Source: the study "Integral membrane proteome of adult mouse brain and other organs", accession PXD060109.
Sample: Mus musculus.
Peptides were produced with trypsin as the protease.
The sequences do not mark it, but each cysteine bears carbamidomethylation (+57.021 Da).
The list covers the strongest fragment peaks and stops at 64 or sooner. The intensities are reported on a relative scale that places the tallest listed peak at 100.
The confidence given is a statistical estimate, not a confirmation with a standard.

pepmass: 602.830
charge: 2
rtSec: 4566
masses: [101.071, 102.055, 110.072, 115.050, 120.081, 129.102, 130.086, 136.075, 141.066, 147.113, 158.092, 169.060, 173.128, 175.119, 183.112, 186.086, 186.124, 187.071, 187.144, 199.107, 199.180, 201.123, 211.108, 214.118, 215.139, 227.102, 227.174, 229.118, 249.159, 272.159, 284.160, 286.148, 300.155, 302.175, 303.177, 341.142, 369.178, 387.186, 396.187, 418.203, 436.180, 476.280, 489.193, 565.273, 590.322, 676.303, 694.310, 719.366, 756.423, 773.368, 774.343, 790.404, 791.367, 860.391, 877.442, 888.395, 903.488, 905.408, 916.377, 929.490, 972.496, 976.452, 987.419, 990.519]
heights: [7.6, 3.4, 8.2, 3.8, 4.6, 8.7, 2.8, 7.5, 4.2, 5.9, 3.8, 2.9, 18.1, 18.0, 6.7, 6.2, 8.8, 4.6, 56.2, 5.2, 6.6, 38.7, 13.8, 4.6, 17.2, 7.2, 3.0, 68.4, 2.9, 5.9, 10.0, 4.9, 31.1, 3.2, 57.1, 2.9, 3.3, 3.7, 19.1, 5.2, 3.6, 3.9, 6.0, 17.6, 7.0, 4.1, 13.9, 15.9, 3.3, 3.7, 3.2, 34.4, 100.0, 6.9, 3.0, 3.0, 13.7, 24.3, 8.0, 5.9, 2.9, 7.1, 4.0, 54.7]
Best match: TLSLAENSLTR - very high, 99%
Mods: none; Theoretical neutral mass: 1203.6459 Da; Share of listed intensity explained: 31%; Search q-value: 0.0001; Observed mass: 1203.645 Da; Order not shown by the fragments: T1-L2, S8-L9
Explained peaks: y1 (175.119) | y4 (476.280) | y5 (590.322) | y6 (719.366) | y7 (790.404) | y8 (903.488) | y9 (990.519) | b2 (215.139) | b3 (302.175) | b9 (929.490) | y1-NH3 (158.092) | y7-NH3 (773.368) | y7-NH3^2+ (387.186) | y9-H2O (972.496) | b3-H2O (284.160) | a2 (187.144) | SLA internal (272.159) | imm(E) (102.055)